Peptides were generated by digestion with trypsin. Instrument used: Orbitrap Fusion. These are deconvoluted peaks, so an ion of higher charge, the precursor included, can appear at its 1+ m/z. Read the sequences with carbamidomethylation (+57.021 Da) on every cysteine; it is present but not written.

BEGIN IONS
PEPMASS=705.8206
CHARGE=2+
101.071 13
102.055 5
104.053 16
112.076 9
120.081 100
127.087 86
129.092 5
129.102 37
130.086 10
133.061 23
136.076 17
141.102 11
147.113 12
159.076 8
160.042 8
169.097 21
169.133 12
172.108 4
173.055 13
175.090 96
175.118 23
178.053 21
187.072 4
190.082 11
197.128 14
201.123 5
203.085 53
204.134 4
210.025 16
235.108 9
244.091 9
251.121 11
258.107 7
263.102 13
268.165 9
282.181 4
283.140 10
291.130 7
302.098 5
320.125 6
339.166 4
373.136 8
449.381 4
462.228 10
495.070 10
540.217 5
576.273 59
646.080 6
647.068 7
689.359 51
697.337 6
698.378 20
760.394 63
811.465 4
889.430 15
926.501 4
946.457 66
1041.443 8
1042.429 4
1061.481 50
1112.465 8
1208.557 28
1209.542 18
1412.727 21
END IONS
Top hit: AMFDGEAINASER 0.99
Modifications: none
Precursor error: +1.5 ppm
Matched intensity: 58%
Measured neutral mass: 1409.627 Da
Order not shown by the fragments: A1-M2, A10-E12
Marked peaks:
102.055,immonium E
104.053,immonium M
120.081,immonium F
159.076,int. AS
173.055,int. DG
175.090,a2
175.118,y1
187.072,int. GE
203.085,b2
235.108,int. FD-CO
258.107,int. GEA
263.102,int. FD
302.098,int. DGE
320.125,int. FDG
373.136,int. DGEA
462.228,y4
576.273,y5
689.359,y6
760.394,y7
889.430,y8
946.457,y9
1061.481,y10
1208.557,y11